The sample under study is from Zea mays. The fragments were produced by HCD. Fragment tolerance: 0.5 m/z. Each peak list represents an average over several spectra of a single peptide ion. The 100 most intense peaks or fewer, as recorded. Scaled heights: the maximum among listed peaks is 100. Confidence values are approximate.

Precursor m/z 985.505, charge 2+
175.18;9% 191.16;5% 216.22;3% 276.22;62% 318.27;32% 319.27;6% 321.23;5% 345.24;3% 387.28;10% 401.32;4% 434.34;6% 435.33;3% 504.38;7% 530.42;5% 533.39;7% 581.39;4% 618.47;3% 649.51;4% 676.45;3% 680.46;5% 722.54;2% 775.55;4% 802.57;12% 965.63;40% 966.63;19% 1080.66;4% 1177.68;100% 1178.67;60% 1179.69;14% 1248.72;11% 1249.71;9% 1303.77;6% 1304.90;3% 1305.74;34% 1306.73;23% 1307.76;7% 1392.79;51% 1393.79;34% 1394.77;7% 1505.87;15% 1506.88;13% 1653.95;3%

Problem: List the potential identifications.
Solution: VFAFLSGAPDYGAGLLDTR
P(correct): 0.99
Lower-ranked matches: -

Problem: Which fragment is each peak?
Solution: 175.18 y1, 276.22 y2, 504.38 y4, 802.57 y8, 965.63 y9, 1080.66 y10, 1177.68 y11, 1248.72 y12, 1305.74 y13, 1392.79 y14, 1505.87 y15, 318.27 b3, 722.54 b7, 775.55 b8-H2O, 966.63 y9 13C, 1178.67 y11 13C, 1249.71 y12 13C, 1306.73 y13 13C, 1393.79 y14 13C, 1506.88 y15 13C

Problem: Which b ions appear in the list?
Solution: b3 and b7.

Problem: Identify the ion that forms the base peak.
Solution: Peak at m/z 1177.68, assigned y11: the last 11 residues (PDYGAGLLDTR), charge 1+.